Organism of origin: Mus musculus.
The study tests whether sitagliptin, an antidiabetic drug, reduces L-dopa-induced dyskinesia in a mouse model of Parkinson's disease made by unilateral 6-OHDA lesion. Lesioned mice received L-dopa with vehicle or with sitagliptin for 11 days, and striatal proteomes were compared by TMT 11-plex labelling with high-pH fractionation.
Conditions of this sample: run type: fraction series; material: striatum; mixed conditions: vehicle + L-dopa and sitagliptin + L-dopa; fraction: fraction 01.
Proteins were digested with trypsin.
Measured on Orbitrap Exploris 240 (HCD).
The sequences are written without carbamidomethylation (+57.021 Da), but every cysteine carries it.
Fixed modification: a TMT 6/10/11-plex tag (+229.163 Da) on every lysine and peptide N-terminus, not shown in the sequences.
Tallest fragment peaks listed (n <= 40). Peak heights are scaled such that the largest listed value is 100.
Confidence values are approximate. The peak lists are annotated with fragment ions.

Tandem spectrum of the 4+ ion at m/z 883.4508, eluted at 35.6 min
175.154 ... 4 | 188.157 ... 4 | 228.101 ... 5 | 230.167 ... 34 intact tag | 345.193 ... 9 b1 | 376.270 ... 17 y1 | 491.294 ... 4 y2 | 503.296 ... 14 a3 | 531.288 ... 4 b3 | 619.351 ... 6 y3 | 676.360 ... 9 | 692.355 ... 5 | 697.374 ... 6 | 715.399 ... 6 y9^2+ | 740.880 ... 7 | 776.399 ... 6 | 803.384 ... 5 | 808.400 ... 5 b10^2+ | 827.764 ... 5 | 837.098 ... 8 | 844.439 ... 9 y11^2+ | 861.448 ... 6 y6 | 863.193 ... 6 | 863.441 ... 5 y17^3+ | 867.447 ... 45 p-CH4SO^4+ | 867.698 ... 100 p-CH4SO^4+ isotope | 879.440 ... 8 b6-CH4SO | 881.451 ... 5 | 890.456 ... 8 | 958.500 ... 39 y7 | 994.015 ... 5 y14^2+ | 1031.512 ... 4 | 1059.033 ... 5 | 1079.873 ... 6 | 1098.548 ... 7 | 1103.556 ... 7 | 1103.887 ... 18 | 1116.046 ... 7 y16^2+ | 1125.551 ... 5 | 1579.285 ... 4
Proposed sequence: DSVM[Oxidation]HQKDEALDEENKPGGQQDK
Confidence: confident
Other candidates: none close
Formula: C137[13C]16H248N36[15N]4O52S
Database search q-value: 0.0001
Taxon: Mus musculus
Stretches of unproven order: S2-V3, M4-Q6, D8-E9, L11-D12, N15-K16, G18-Q20